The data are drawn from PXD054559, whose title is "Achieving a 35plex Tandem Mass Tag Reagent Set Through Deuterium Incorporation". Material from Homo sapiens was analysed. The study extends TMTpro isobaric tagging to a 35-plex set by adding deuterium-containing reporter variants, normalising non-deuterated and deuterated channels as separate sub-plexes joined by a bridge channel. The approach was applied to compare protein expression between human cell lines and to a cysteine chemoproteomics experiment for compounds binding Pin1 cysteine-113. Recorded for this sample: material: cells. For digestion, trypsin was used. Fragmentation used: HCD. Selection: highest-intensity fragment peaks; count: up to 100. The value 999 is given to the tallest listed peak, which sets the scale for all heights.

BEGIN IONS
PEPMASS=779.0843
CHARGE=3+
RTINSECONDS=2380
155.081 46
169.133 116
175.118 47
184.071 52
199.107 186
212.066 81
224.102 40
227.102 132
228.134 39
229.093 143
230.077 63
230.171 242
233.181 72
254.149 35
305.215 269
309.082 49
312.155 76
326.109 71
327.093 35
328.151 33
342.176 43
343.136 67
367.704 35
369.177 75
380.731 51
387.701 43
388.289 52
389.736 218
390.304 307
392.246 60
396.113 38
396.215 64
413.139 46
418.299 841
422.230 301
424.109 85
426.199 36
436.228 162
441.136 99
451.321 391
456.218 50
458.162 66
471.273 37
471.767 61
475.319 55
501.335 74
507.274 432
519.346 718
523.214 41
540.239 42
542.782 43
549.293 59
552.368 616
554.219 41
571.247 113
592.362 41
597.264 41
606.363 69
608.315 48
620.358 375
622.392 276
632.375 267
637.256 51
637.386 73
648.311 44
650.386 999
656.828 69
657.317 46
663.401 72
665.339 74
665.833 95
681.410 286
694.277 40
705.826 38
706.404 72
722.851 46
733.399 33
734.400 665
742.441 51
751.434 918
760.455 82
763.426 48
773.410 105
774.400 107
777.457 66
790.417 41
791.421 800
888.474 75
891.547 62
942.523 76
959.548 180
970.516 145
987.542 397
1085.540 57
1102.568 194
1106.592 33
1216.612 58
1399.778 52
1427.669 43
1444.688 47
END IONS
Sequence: (+304.21)-SDLNGPVDNNNIPETK(+304.21)
Confidence in the match: secure, 99%
PTMs: a TMTpro tag on the N-terminus and a TMTpro tag on K16
Calculated mass: 2334.2312 Da
Error: -0.1 ppm
Matched intensity: 44%
Bond coverage: 14 of 15
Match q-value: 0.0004
Protein's organism: Homo sapiens
Precursor neutral mass: 2334.231 Da
Stretches of unproven order: none
Annotation: GPV internal 254.149; tag ion 305.215; PVD internal 312.155; PET internal 328.151; NNI internal 342.176; NNN internal 343.136; GPVD internal 369.177; y4-H2O(2+) 380.731; y4(2+) 389.736; b1 392.246; PVDN internal 426.199; y1 451.321; NNNI internal 456.218; DNNN internal 458.162; b2 507.274; PVDNN internal 540.239; y2 552.368; a3 592.362; b3 620.358; y3-H2O 663.401; y3 681.410; a4 706.404; b4 734.400; y4-H2O 760.455; a5 763.426; precursor-NH3(3+) 773.410; b5-NH3 774.400; b5 791.421; b6 888.474; y5 891.547; a7 959.548; b7-NH3 970.516; b7 987.542; b8-NH3 1085.540; b8 1102.568; b9 1216.612; b11-NH3 1427.669; b11 1444.688